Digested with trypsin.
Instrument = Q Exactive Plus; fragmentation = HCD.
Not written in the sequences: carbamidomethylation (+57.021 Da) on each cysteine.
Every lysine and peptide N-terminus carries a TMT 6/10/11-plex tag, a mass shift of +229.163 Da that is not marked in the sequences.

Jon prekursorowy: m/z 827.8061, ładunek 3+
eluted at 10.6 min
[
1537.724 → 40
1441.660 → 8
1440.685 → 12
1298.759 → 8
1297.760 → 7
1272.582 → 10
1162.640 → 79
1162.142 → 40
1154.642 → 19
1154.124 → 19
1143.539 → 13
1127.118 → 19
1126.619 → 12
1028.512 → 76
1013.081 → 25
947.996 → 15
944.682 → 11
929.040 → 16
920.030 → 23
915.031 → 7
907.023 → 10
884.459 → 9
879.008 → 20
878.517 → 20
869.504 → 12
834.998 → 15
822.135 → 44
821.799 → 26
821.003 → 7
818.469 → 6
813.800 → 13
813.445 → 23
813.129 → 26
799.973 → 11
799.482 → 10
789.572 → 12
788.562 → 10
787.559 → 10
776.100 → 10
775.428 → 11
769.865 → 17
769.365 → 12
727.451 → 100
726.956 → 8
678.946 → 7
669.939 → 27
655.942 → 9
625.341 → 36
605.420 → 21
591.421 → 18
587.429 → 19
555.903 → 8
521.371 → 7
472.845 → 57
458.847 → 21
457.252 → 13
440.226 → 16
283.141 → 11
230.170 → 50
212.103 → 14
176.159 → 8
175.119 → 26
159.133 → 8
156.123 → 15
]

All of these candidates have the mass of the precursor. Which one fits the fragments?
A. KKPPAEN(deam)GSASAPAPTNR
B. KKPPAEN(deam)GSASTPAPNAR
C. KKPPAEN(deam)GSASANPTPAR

KKPPAEN(deam)GSASTPAPNAR (B). Number of matched b and y ions: 19 for A, 22 for B and 19 for C.

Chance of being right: 99%
Annotation: 175.119 [y1], 212.103 [internal PN], 230.170 [intact tag], 283.141 [internal APN], 440.226 [y4-NH3], 457.252 [y4], 472.845 [b2^2], 521.371 [b3^2], 587.429 [b1], 605.420 [b5^2], 625.341 [y6], 669.939 [b6^2], 727.451 [b7^2], 769.365 [y16^2], 769.865 [y16^2 iso1], 799.482 [b9^2], 821.799 [precursor-H2O^3], 822.135 [precursor-NH3^3], 834.998 [b10^2], 869.504 [b11-H2O^2], 878.517 [b11^2], 884.459 [y9], 920.030 [b12-H2O^2], 929.040 [b12^2], 944.682 [b2], 947.996 [y17^2], 1013.081 [b14^2], 1028.512 [y11], 1143.539 [y12], 1272.582 [y13], 1537.724 [y16]